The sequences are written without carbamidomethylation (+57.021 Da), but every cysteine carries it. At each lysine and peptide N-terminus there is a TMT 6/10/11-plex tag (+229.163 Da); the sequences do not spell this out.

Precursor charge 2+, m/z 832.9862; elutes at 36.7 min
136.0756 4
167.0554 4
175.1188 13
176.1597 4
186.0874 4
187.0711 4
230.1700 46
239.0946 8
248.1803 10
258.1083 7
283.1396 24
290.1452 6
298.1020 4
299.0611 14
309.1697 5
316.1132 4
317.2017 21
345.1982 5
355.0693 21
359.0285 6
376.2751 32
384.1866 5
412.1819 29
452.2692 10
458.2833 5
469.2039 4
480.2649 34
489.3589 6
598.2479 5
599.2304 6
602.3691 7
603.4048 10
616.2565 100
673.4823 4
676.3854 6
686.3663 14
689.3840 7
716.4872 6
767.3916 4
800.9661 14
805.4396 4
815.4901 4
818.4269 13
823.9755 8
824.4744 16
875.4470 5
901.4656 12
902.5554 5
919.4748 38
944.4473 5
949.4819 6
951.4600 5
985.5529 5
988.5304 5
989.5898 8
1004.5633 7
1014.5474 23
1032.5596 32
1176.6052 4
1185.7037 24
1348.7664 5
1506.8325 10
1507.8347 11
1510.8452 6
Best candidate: SYPVSGEINLK
Est. probability: 99%
Backbone bonds with an ion: 8 of 10 | Neutral mass: 1663.958 Da | Stretches of unproven order: P3-V4, G6-E7
Annotation:
- 136.08: Y immonium
- 230.17: cleaved tag
- 317.20: b1
- 376.28: y1
- 452.27: a2
- 480.26: b2
- 489.36: y2
- 603.40: y3
- 676.39: b4
- 716.49: y4
- 823.98: parent-H2O²⁺
- 824.47: parent-NH3²⁺
- 902.56: y6
- 949.48: b7
- 989.59: y7
- 1176.61: b9
- 1185.70: y9
- 1348.77: y10

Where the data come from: Sample organism: Oceanidesulfovibrio marinus. Sample details: run type: fraction series; strain: CS1; material: cells. The sample was digested using trypsin. Instrument: Q Exactive Plus, HCD.